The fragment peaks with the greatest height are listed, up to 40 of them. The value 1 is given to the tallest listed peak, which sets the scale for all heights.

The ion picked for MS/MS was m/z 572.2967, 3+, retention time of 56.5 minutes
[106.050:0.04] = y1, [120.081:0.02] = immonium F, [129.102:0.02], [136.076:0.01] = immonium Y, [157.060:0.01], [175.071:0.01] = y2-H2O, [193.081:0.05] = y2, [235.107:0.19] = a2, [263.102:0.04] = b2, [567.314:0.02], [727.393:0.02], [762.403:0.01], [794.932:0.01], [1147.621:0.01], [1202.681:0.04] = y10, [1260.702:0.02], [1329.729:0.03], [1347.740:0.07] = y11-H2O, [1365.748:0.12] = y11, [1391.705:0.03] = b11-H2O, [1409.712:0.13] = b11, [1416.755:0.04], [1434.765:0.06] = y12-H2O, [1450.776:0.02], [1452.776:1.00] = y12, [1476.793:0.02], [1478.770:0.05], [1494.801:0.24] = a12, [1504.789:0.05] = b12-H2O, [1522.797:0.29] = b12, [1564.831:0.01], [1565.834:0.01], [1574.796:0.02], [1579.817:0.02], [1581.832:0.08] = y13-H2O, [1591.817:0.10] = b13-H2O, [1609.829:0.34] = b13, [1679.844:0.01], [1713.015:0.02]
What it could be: {"DFSYLRQERLTISS": "90%"}
Molecular formula: C75H119N21O25
Monoisotopic mass: 1713.8686 Da
Mass error: -0.2 ppm
Bond coverage: 6 of 13
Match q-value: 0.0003
Stretches of unproven order: D1-F2, L5-T11

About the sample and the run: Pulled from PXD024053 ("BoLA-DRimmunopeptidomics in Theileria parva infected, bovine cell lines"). Sample origin: Bos taurus. The experiment did not involve protease digestion of the sample.